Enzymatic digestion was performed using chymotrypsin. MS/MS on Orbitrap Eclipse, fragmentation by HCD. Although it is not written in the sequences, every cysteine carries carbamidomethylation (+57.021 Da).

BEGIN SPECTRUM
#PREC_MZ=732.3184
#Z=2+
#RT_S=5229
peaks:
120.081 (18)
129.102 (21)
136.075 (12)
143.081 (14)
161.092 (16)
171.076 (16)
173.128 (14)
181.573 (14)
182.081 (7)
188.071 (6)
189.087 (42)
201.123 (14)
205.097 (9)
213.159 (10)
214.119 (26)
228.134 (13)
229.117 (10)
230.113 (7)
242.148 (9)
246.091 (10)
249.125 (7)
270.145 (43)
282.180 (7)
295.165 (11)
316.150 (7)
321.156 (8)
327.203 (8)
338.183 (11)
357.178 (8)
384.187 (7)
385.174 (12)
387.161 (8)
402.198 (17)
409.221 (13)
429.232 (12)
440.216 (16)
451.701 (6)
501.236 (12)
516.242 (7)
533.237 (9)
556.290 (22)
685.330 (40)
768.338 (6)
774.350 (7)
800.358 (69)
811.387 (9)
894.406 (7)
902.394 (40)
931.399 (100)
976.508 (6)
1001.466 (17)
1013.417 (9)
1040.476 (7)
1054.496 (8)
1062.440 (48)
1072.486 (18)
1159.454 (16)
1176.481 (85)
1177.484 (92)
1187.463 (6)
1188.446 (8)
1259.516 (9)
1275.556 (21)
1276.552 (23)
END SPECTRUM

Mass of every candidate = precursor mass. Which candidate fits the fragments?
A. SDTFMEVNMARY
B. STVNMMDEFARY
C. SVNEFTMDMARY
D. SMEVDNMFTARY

Option B.

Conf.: very high
Peak annotations: [(182.081, "y_1"), (338.183, "y_2"), (409.221, "y_3"), (556.290, "y_4"), (685.330, "y_5"), (800.358, "y_6"), (931.399, "y_7"), (1062.440, "y_8"), (1176.481, "y_9"), (1275.556, "y_10"), (189.087, "b_2"), (402.198, "b_4"), (533.237, "b_5"), (321.156, "y_2-17"), (1159.454, "y_9-17"), (171.076, "b_2-18"), (270.145, "b_3-18"), (384.187, "b_4-18"), (385.174, "b_4-17"), (161.092, "a_2"), (173.128, "internal TV-28"), (201.123, "internal TV"), (214.119, "internal VN"), (246.091, "internal NM"), (120.081, "Imm-F"), (136.075, "Imm-Y"), (1177.484, "y_9+i"), (1276.552, "y_10+i")]